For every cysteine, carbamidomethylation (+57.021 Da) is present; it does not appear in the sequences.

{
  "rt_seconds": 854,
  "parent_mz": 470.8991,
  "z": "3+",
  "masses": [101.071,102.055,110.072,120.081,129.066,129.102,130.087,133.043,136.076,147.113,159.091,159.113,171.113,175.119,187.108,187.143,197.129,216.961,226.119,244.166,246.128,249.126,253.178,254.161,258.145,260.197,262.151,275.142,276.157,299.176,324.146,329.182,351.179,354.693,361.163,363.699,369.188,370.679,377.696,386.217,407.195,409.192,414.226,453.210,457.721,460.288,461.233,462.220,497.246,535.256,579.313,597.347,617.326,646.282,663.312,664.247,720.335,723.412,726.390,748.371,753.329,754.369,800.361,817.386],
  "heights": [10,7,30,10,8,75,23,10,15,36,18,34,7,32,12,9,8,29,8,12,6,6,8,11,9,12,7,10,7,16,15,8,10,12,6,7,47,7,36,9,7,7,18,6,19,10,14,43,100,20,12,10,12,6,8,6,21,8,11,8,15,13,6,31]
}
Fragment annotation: 101.071 = imm Q | 102.055 = imm E | 129.102 = y1-H2O | 130.087 = y1-NH3 | 147.113 = y1 | 249.126 = b4^2 | 254.161 = b2 | 258.145 = y2-H2O | 276.157 = y2 | 351.179 = b3-H2O | 369.188 = b3 | 407.195 = y3 | 457.721 = y9^2 | 497.246 = b4 | 535.256 = y5 | 646.282 = y6-NH3 | 663.312 = y6 | 720.335 = y7 | 748.371 = b7 | 800.361 = y8-NH3 | 817.386 = y8
Candidates:
- RPDQPPGQGAMEK (confidence 99%)
PTMs: none
Elemental formula: C58H95N19O20S
Theoretical neutral mass: 1409.6721 Da
Precursor error: +2.4 ppm
Observed mass: 1409.675 Da
Stretches of unproven order: R1-P2, G9-A10

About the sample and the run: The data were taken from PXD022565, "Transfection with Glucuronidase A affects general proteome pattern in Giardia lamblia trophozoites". The sample analysed here came from Giardia duodenalis assemblage B. Sample conditions: strain: WBC6; material: trophozoites; genotype: wild type (untransfected); medium: modified TYI-S-33. Enzymatic digestion was performed using trypsin. The instrument was Q Exactive HF, and the fragmentation method was HCD.